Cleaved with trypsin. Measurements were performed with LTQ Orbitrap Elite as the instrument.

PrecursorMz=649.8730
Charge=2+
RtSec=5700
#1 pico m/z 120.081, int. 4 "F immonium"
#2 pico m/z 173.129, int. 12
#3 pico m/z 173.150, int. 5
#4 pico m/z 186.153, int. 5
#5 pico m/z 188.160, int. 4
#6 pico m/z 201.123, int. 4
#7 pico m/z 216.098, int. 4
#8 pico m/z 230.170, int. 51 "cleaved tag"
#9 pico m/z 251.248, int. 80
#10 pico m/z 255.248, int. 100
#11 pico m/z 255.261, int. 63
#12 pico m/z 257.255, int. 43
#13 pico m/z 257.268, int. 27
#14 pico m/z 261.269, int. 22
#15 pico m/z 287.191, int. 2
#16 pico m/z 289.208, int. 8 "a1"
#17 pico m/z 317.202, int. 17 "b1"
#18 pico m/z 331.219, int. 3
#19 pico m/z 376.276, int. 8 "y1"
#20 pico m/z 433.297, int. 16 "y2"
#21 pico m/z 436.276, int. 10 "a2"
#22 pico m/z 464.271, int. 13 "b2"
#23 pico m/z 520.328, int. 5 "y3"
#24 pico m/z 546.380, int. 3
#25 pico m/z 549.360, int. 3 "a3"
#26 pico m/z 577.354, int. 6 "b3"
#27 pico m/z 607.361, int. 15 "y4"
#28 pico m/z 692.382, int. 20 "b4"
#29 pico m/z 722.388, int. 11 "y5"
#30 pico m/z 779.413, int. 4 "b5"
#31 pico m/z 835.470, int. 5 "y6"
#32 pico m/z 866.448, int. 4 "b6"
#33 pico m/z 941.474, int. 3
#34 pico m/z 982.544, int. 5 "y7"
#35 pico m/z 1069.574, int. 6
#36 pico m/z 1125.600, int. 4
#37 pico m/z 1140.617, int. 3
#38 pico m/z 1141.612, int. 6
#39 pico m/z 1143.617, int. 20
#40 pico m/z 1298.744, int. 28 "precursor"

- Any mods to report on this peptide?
  Yes. Reportable: a TMT 6/10/11-plex tag on the N-terminus and a TMT 6/10/11-plex tag on K8.

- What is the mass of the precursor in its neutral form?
  1297.731 Da, the result of (m/z minus 1.00728) times 2.

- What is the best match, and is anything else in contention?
  (tmt)-SFLDSSGK(tmt)
Confidence: 99%

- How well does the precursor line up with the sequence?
  +2.4 ppm, based on a calculated m/z of 649.8715.

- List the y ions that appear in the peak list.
  y1, y2, y3, y4, y5, y6 and y7.